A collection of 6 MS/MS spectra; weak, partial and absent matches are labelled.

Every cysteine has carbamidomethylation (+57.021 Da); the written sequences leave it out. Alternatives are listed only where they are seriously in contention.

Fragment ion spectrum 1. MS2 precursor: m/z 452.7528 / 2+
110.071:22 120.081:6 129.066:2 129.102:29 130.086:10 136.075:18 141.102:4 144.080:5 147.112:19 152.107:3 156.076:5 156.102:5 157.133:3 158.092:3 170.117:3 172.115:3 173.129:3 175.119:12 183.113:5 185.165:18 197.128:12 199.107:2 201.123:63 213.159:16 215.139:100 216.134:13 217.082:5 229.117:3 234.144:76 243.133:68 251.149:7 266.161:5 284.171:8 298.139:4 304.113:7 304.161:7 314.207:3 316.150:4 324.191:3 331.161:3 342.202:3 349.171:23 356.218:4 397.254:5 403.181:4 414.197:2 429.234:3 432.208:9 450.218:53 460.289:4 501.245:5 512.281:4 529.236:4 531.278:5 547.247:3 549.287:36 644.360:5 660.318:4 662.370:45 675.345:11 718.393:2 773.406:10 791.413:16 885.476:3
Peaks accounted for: 147.112 -> y1 +K; 234.144 -> y2 +S; 349.171 -> y3 +D; 450.218 -> y4 +T; 549.287 -> y5 +V; 662.370 -> y6 +I; 791.413 -> y7 +E; 243.133 -> b2 +LE; 356.218 -> b3 +I; 129.102 -> y1-H2O; 130.086 -> y1-NH3; 216.134 -> y2-H2O; 331.161 -> y3-H2O; 432.208 -> y4-H2O; 531.278 -> y5-H2O; 644.360 -> y6-H2O; 773.406 -> y7-H2O; 215.139 -> a2; 173.129 -> VT-CO internal; 183.113 -> VT-H2O internal; 185.165 -> IV-CO internal; 201.123 -> VT internal; 213.159 -> IV internal; 217.082 -> TD internal; 298.139 -> VTD-H2O internal; 304.113 -> TDS internal; 314.207 -> IVT internal; 316.150 -> VTD internal; 324.191 -> EIV-H2O internal; 342.202 -> EIV internal; 403.181 -> VTDS internal; 429.234 -> IVTD internal
Best candidate: LEIVTDSK (prob. 0.99)
Mods: none

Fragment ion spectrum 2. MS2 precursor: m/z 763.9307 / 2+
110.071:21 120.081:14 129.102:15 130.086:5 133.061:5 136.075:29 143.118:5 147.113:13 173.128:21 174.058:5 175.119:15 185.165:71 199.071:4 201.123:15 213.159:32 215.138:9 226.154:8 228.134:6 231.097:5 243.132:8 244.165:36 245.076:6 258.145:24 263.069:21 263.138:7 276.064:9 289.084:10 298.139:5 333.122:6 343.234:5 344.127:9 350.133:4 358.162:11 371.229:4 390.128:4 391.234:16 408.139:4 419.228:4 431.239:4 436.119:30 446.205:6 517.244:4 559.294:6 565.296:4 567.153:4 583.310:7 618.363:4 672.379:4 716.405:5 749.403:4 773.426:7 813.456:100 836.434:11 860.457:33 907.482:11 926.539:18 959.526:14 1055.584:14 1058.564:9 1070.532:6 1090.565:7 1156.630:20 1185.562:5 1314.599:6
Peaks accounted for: 175.119 -> y1 +R; 716.405 -> y8; 813.456 -> y9 +P; 926.539 -> y10 +L; 1055.584 -> y11 +E; 1156.630 -> y12 +T; 201.123 -> b2 +SL; 258.145 -> b3 +G; 371.229 -> b4 +L; 583.310 -> b6-H2O; 907.482 -> b10-H2O; 173.128 -> a2; 343.234 -> a4
Best candidate: SLGLTELPGGVLTGGR (prob. 0.99)
Mods: none; Species: Spodoptera frugiperda

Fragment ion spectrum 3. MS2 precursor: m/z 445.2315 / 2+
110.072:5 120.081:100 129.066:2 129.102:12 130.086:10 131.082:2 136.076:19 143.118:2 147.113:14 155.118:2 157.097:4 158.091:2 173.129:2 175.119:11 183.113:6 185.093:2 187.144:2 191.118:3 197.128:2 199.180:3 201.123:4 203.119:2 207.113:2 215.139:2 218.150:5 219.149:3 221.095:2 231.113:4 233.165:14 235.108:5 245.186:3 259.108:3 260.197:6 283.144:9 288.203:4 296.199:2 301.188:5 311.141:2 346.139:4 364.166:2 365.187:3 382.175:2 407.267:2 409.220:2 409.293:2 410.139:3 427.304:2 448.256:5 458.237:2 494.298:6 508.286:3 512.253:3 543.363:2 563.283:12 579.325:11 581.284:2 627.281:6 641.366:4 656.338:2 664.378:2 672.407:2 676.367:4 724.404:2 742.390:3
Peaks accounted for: 175.119 -> y1 +R; 409.220 -> y3 +FS; 508.286 -> y4 +V; 579.325 -> y5 +A; 742.390 -> y6 +Y; 311.141 -> b2 +FY; 382.175 -> b3 +A; 158.091 -> y1-NH3; 364.166 -> b3-H2O; 283.144 -> a2; 207.113 -> YA-CO internal; 235.108 -> YA internal; 120.081 -> imm. F; 136.076 -> imm. Y
Best candidate: FYAVFSR (prob. 0.95)
Mods: none

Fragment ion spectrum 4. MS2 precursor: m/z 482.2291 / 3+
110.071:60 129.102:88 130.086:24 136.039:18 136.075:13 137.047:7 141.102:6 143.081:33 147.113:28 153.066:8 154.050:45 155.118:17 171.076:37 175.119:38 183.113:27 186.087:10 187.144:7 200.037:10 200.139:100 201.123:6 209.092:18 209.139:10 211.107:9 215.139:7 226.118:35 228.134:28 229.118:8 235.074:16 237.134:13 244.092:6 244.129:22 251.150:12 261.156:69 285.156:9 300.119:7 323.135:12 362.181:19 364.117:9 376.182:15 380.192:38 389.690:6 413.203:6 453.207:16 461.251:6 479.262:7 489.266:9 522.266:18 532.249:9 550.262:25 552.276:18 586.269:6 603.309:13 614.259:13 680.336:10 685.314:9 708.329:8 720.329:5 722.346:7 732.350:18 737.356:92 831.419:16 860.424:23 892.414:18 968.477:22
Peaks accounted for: 147.113 -> y1 +K; 261.156 -> y2 +N; 376.182 -> y3 +D; 489.266 -> y4 +L; 603.309 -> y5 +N; 732.350 -> y6 +E; 831.419 -> y7 +V; 968.477 -> y8 +H; 235.074 -> b2 +SM[+15.9949]; 364.117 -> b3 +E; 614.259 -> b5 +LH; 129.102 -> y1-H2O; 130.086 -> y1-NH3; 244.129 -> y2-NH3; 171.076 -> b2-CH4SO; 300.119 -> b3-CH4SO; 413.203 -> b4-CH4SO; 550.262 -> b5-CH4SO; 892.414 -> b8-CH4SO; 586.269 -> a5; 362.181 -> ELH-H2O internal; 380.192 -> ELH internal; 479.262 -> ELHV internal; 110.071 -> imm. H
Best candidate: SM[+15.9949]ELHVENLDNK (prob. 0.99)
Mods: oxidation on M2; Species: Spodoptera frugiperda

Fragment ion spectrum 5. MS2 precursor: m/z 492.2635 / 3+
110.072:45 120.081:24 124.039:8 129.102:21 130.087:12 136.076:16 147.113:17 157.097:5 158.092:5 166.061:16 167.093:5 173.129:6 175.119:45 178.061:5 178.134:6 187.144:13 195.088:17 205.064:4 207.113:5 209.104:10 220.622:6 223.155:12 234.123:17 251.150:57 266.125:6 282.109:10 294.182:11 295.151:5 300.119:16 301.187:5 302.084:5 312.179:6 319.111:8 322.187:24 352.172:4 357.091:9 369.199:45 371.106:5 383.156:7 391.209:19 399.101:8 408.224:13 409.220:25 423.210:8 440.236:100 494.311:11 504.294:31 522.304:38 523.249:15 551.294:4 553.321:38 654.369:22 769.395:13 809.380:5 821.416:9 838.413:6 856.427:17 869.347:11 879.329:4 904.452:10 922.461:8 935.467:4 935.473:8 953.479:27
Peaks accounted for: 175.119 -> y1 +R; 312.179 -> y2 +H; 369.199 -> y3 +G; 440.236 -> y4 +A; 220.622 -> y4++; 553.321 -> y5 +L; 654.369 -> y6 +T; 769.395 -> y7 +D; 856.427 -> y8 +S; 953.479 -> y9 +P; 251.150 -> b2 +LH; 322.187 -> b3 +A; 409.220 -> b4 +S; 522.304 -> b5 +L; 821.416 -> b8 +PSD; 922.461 -> b9 +T; 158.092 -> y1-NH3; 295.151 -> y2-NH3; 352.172 -> y3-NH3; 423.210 -> y4-NH3; 838.413 -> y8-H2O; 935.467 -> y9-H2O; 391.209 -> b4-H2O; 504.294 -> b5-H2O; 904.452 -> b9-H2O; 223.155 -> a2; 494.311 -> a5; 167.093 -> GH-CO internal; 195.088 -> GH internal; 209.104 -> HA internal; 266.125 -> AGH internal; 282.109 -> PSD-H2O internal; 300.119 -> PSD internal; 110.072 -> imm. H
Best candidate: LHASLPSDTLAGHR (prob. 0.99)
Mods: none

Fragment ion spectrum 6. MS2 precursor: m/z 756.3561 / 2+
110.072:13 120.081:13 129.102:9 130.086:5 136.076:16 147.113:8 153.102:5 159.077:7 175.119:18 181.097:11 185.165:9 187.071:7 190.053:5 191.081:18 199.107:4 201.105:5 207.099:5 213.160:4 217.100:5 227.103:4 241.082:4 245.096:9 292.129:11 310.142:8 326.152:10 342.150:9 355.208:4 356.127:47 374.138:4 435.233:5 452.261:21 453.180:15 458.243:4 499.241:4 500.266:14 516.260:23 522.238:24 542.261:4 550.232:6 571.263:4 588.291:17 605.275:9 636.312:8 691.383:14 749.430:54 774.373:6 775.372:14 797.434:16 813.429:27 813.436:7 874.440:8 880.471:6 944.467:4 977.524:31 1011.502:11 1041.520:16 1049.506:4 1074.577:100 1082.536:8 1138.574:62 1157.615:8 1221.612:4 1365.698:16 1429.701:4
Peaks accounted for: 175.119 -> y1 +R; 516.260 -> y4 +PPM[+15.9949]; 813.429 -> y7 +PSL; 944.467 -> y8 +M; 1041.520 -> y9 +P; 1138.574 -> y10 +P; 227.103 -> b2 +EP; 374.138 -> b3 +M[+15.9949]; 355.208 -> y3-CH4SO; 452.261 -> y4-CH4SO; 749.430 -> y7-CH4SO; 880.471 -> y8-CH4SO; 977.524 -> y9-CH4SO; 1074.577 -> y10-CH4SO; 1221.612 -> y11-CH4SO; 310.142 -> b3-CH4SO; 356.127 -> b3-H2O; 453.180 -> b4-H2O; 550.232 -> b5-H2O; 199.107 -> a2; 326.152 -> PPM internal; 342.150 -> PM[+15.9949]P internal
Best candidate: EPM[+15.9949]PPMPSLPPM[+15.9949]R (prob. 0.80) or EPM[+15.9949]PPM[+15.9949]PSLPPMR (prob. 0.20)
These differ only in where the modification sits.

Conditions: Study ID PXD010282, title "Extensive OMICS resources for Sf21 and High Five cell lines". The study's record names Spodoptera frugiperda and Trichoplusia ni. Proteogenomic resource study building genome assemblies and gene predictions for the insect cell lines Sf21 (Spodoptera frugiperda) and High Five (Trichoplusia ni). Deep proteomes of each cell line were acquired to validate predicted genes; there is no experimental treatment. The proteins were cleaved with trypsin. Processing: isotope clusters collapsed and converted to charge 1; other peaks left as measured.